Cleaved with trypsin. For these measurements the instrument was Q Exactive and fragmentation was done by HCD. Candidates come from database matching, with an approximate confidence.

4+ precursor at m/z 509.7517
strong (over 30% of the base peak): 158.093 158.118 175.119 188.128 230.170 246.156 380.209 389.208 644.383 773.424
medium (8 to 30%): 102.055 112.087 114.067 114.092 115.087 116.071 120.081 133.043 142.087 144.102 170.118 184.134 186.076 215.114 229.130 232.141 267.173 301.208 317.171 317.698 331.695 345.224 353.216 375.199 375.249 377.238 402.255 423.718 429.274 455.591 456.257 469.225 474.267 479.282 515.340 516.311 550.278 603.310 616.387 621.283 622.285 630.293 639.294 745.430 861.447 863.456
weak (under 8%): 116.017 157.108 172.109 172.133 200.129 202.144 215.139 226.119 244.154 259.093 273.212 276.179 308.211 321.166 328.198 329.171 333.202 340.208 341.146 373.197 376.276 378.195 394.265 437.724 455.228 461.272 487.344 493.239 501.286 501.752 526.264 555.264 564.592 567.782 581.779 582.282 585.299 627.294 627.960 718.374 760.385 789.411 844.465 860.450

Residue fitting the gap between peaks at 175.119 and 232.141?
A gap of 57.022 fits glycine (G), residue mass 57.021.

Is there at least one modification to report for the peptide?
Yes, the following: a TMT 6/10/11-plex tag on the N-terminus and carbamidomethylation on C5.

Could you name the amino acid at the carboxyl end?
Arginine, i.e. R.

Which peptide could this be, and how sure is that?
1) [TMT6plex]-FREDC[Carbamidomethyl]PQDREELGR | 0.99

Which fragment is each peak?
mz,ion
102.055,immonium E
112.087,immonium R-NH3
120.081,immonium F
133.043,immonium C(cam)
157.108,y(1)-H2O
158.093,y(1)-NH3
175.119,y(1)
215.114,y(2)-NH3
230.170,tag ion
232.141,y(2)
267.173,b(2)++
328.198,y(3)-NH3
331.695,b(3)++
341.146,internal PQD
345.224,y(3)
377.238,b(1)
380.209,y(6)++
389.208,b(4)++
437.724,y(7)++
456.257,y(4)-H2O
469.225,b(5)++
474.267,y(4)
493.239,y(8)-NH3++
501.752,y(8)++
516.311,b(2)-NH3
550.278,y(9)++
564.592,b(11)+++
581.779,b(7)++
582.282,b(7)++ isotope
585.299,y(5)-H2O
603.310,y(5)
630.293,y(10)++
639.294,b(8)++
760.385,b(4)-NH3

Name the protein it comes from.
FAD-linked sulfhydryl oxidase ALR (Gfer, P56213), residues 84 to 97.

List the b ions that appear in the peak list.
b1, b2, b3, b4, b5, b7, b8 and b11.